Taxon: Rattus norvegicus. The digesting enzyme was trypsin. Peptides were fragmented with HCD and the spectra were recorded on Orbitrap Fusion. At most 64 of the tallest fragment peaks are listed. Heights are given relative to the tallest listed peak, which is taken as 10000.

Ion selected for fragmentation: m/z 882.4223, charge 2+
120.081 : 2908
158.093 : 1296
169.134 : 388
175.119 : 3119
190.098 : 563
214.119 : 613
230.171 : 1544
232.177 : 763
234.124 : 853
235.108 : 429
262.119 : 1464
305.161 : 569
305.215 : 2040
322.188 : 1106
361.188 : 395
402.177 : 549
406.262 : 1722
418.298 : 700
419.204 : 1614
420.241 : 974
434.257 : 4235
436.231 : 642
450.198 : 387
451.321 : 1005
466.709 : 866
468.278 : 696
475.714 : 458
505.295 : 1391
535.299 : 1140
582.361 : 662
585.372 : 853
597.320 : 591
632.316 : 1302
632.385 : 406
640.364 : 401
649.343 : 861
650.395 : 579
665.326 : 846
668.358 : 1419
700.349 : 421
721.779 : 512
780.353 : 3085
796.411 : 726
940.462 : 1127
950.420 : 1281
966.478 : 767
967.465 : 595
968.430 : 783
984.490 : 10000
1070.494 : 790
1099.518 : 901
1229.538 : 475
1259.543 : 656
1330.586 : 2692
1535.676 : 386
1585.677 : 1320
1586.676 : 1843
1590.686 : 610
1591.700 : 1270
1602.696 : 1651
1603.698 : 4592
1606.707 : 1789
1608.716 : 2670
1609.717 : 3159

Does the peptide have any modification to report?
Yes, the peptide bears a TMTpro tag on the N-terminus and carbamidomethylation on C3.

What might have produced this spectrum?
1. [TMTpro]-EAC[Carbamidomethyl]DTSFNVNFR	high, 99%

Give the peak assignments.
immonium F 120.081, y(1)-NH3+ 158.093, y(1)+ 175.119, internal NV 214.119, internal FN-CO 234.124, internal SF 235.108, internal FN 262.119, y(2)-NH3+ 305.161, tag ion 305.215, y(2)+ 322.188, internal FNV 361.188, a(1)+ 406.262, y(3)-NH3+ 419.204, b(1)+ 434.257, y(3)+ 436.231, internal TSFN 450.198, b(2)+ 505.295, y(4)+ 535.299, y(5)-NH3+ 632.316, y(5)+ 649.343, b(3)+ 665.326, b(4)+ 780.353, y(6)+ 796.411, b(6)-H2O+ 950.420, y(8)-H2O+ 966.478, y(8)-NH3+ 967.465, b(6)+ 968.430, y(8)+ 984.490, y(9)+ 1099.518, b(8)+ 1229.538, y(10)+ 1259.543, y(11)+ 1330.586

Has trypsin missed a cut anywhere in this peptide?
The peptide contains none.

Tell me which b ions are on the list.
b1, b2, b3, b4, b6 and b8.